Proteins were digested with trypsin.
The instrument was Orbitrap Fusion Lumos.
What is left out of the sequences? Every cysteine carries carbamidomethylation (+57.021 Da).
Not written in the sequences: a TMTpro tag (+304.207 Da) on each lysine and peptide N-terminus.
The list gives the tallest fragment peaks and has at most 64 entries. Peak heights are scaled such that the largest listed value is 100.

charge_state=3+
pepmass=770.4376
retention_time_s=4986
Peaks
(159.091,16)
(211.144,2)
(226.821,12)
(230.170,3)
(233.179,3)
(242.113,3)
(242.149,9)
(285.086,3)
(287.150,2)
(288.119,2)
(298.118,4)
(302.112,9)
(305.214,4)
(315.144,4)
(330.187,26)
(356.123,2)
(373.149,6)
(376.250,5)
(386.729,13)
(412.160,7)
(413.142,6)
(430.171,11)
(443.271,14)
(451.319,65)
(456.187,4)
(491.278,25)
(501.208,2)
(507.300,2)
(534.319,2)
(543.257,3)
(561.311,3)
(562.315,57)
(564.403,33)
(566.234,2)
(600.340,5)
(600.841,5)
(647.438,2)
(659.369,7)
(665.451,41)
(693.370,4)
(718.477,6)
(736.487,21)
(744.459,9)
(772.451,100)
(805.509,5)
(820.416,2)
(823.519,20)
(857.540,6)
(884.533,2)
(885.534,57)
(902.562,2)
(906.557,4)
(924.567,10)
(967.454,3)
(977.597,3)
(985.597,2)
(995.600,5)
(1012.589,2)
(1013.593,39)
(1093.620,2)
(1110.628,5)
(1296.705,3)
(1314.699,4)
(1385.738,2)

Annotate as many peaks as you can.
- 451.319: y1 +K
- 564.403: y2 +L
- 665.451: y3 +T
- 736.487: y4 +A
- 823.519: y5 +S
- 924.567: y6 +T
- 995.600: y7 +A
- 1110.628: y8 +D
- 1296.705: y9 +W
- 376.250: b1 +A
- 491.278: b2 +D
- 562.315: b3 +A
- 659.369: b4 +P
- 772.451: b5 +L
- 885.534: b6 +I
- 1013.593: b7 +Q
- 1314.699: b9 +WD
- 1385.738: b10 +A
- 647.438: y3-H2O
- 718.477: y4-H2O
- 805.509: y5-H2O
- 906.557: y6-H2O
- 977.597: y7-H2O
- 534.319: a3
- 744.459: a5
- 857.540: a6
- 985.597: a7
- 211.144: internal-PL
- 242.149: internal-IQ
- 287.150: internal-QW-CO
- 288.119: internal-DAT
- 302.112: internal-WD
- 315.144: internal-QW
- 373.149: internal-WDA
- 430.171: internal-QWD
- 501.208: internal-QWDA
- 543.257: internal-IQWD
- 159.091: W immonium
- 305.214: cleaved tag

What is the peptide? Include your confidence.
ADAPLIQWDATSATLK (very high, 99%)

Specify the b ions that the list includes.
b1, b2, b3, b4, b5, b6, b7, b9 and b10.

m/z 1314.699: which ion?
That's b9 at m/z 1314.699, in other words the first 9 residues (ADAPLIQWD), charge 1+.

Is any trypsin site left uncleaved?
No missed sites.

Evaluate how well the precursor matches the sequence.
By calculation the m/z is 770.4381, which means an error of -0.6 ppm.